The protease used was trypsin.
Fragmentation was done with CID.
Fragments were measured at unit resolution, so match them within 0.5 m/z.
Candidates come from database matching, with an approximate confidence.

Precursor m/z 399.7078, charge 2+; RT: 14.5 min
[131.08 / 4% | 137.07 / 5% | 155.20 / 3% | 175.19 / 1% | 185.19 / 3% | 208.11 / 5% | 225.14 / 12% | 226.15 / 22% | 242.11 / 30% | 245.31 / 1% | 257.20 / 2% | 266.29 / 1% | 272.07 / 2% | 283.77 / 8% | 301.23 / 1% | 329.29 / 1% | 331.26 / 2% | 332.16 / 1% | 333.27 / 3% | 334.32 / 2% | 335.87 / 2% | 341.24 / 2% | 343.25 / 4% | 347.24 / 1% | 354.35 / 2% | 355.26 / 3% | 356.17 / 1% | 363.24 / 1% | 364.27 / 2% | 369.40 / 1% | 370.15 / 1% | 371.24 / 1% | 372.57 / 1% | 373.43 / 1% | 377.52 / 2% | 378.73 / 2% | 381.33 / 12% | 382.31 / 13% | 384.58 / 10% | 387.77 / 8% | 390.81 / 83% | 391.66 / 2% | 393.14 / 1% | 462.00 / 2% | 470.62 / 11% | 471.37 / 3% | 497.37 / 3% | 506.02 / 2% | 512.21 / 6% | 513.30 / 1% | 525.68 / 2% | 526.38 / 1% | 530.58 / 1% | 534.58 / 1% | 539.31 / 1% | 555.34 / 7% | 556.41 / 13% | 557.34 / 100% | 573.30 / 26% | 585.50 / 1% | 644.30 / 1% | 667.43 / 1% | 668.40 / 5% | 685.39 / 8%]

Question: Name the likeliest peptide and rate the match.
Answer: LQSEDAK(+8) (prob. 0.99)

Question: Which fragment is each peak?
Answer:
y1-H2O 137.07
y1 155.20
y2-H2O 208.11
b2-NH3 225.14
y2 226.15
b2 242.11
y6 2+ 343.25
prec-H2O 2+ 390.81
b5-H2O 555.34
y5 557.34
b5 573.30
y6-NH3 668.40
y6 685.39

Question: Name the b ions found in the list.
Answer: b2 and b5.